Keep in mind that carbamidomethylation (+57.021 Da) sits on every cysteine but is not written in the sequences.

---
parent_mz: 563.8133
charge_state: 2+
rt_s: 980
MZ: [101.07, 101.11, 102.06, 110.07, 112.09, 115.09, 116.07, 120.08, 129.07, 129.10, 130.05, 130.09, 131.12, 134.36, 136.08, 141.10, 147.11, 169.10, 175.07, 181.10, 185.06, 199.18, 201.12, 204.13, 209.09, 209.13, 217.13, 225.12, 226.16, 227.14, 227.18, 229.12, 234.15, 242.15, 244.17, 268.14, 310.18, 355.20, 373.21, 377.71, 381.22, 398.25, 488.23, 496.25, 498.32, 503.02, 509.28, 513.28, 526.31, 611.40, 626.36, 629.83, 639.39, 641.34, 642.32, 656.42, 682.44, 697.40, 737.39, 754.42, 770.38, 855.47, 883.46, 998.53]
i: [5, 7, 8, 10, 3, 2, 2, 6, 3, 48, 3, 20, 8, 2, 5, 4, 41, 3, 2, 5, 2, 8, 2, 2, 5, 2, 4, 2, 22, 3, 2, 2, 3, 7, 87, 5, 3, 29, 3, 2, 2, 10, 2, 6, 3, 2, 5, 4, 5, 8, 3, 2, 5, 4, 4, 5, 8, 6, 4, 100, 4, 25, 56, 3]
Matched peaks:
* 147.11 = y1+ +K
* 244.17 = y2+ +P
* 373.21 = y3+ +E
* 488.23 = y4+ +D
* 242.15 = b2+ +LQ
* 398.25 = b3+ +R
* 526.31 = b4+ +Q
* 639.39 = b5+ +L
* 754.42 = b6+ +D
* 377.71 = b6++
* 883.46 = b7+ +E
* 129.10 = y1-H2O+
* 130.09 = y1-NH3+
* 226.16 = y2-H2O+
* 227.14 = y2-NH3+
* 355.20 = y3-H2O+
* 225.12 = b2-NH3+
* 381.22 = b3-NH3+
* 509.28 = b4-NH3+
* 737.39 = b6-NH3+
* 498.32 = a4+
* 611.40 = a5+
* 855.47 = a7+
* 201.12 = int LD-CO
* 229.12 = int LD
* 513.28 = int RQLD
* 101.07 = imm. Q
* 101.11 = imm. K
* 102.06 = imm. E
* 112.09 = imm. R-NH3
Possible identities:
1. LQRQLDEPK (99%)
Mods: none
Elemental formula: C48H83N15O16
Calculated mass: 1125.6142 Da
Share of listed intensity explained: 79%
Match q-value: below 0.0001
Protein match: Eukaryotic translation initiation factor 4B (Eif4b, Q8BGD9)
Protein positions: 387-395
Organism: Mus musculus
Precursor neutral mass: 1125.612 Da
Stretches of unproven order: L1-Q2

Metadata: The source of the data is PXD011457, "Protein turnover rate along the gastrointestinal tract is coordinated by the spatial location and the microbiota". The sample was obtained from Mus musculus. Sample conditions: fraction: SAX fraction pH 11. Enzyme: trypsin. For these spectra the fragmentation method was HCD.